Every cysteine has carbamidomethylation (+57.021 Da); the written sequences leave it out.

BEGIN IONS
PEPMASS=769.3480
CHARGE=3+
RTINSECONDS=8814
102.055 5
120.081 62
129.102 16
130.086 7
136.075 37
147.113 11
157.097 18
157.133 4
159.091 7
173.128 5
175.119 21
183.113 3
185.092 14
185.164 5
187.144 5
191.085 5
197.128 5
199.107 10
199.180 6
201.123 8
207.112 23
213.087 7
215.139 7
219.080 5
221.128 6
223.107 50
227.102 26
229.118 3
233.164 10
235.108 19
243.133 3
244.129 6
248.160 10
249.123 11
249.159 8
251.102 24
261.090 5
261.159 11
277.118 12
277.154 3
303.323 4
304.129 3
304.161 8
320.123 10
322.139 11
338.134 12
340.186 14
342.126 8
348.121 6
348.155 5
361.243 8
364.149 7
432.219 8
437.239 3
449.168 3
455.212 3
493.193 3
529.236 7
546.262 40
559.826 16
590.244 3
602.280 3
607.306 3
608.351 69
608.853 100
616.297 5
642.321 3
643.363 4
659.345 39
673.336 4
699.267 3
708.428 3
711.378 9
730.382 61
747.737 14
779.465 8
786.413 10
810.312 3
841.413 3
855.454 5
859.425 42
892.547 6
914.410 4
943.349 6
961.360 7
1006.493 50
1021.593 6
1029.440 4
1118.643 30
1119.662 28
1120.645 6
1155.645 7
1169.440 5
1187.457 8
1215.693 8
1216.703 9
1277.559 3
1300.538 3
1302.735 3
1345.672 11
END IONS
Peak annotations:
120.081: imm. F
730.382: y6
1006.493: y8
223.107: a2
859.425: y7
546.262: y4
659.345: y5
136.075: imm. Y
227.102: internal-PE
251.102: b2
175.119: y1
340.186: internal-PEI
185.092: internal-DP-28
277.118: internal-FE
338.134: b3
1345.672: y11
249.123: internal-TF
261.159: internal-IF
233.164: internal-IF-28
320.123: b3-18
199.107: internal-PE-28
1187.457: b10
342.126: internal-DPE
304.161: y2
432.219: y3
364.149: internal-TFD
961.360: b8
529.236: y4-17
215.139: internal-EI-28
213.087: internal-DP
943.349: b8-18
348.121: internal-SME
221.128: internal-TF-28
348.155: internal-FEA
102.055: imm. E
191.085: internal-SM-28
219.080: internal-SM
1169.440: b10-18
616.297: y10-17^2+
261.090: internal-ME
673.336: y11^2+
493.193: internal-ETFD
841.413: y7-18
642.321: y5-17
455.212: internal-DPEI
1300.538: b11
243.133: internal-EI
449.168: internal-SMET
699.267: b6
Peptide matches:
  SYSMETFDPEIFEAINQER (99%)
Modified residues: none
Elemental formula: C101H148N24O36S
Precursor mass error: +0.6 ppm
Explained intensity: 56%

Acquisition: Sample conditions: organism: microbial mat metagenome (Epsilon- and Gammaproteobacteria); material: filamentous microbial biofilm; setting: shallow-water marine gas vent, about 3 m depth; extract: total protein, Laemmli buffer and urea, in-gel trypsin digest; method: label-free nanoLC-MS/MS, C18, Q Exactive HF, data-dependent acquisition. Proteins were digested with trypsin.